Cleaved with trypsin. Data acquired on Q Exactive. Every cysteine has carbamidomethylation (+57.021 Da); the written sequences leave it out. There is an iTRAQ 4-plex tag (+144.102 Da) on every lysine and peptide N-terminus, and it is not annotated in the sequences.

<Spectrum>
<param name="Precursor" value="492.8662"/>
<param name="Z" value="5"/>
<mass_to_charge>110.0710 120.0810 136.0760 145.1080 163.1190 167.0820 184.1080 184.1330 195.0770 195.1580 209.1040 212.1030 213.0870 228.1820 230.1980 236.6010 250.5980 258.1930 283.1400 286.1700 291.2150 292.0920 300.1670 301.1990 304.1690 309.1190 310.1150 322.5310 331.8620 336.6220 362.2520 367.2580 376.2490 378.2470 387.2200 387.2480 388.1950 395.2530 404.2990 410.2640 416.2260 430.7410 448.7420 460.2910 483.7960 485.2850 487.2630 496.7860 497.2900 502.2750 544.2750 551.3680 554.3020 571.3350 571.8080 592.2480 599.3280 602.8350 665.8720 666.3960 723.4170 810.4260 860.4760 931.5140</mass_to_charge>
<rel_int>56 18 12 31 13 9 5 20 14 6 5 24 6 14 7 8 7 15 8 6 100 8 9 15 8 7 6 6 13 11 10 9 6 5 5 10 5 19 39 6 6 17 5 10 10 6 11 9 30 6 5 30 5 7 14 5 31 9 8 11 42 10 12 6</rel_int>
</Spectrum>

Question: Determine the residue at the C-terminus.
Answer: Residue: lysine (K).

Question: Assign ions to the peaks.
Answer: y1 = 291.2150 | y2 = 404.2990 | y3 = 551.3680 | y4 = 666.3960 | y5 = 723.4170 | y6 = 860.4760 | y6(2+) = 430.7410 | y7 = 931.5140 | y9(2+) = 571.8080 | b1 = 258.1930 | b2 = 395.2530 | b4(2+) = 304.1690 | b6(2+) = 497.2900 | b6(3+) = 331.8620 | b8(2+) = 602.8350 | a1 = 230.1980 | a2 = 367.2580 | internal-NP-CO = 184.1080 | internal-AH = 209.1040 | internal-NP = 212.1030 | internal-PD = 213.0870 | internal-PNA = 283.1400 | internal-HGD = 310.1150 | internal-KN = 387.2480 | internal-PDK = 485.2850 | internal-DKN = 502.2750 | internal-PNAHGD = 592.2480 | internal-PDKN = 599.3280 | internal-PDKNPN = 810.4260 | Imm-H = 110.0710 | Imm-F = 120.0810 | cleaved tag = 145.1080

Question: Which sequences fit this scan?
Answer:
* LHPDKNPNNPNAHGDFLK, very high, 99%

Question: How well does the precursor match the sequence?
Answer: Theoretical m/z = 492.8680, thus error = -3.6 ppm.

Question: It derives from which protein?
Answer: DnaJ homolog subfamily C member 10 (Dnajc10, Q9DC23), residues 62 to 79.

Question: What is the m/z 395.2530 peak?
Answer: m/z 395.2530 is b2: the first 2 residues (LH), charge 1+.

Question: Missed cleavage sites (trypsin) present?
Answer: Missed sites: 1, after K5.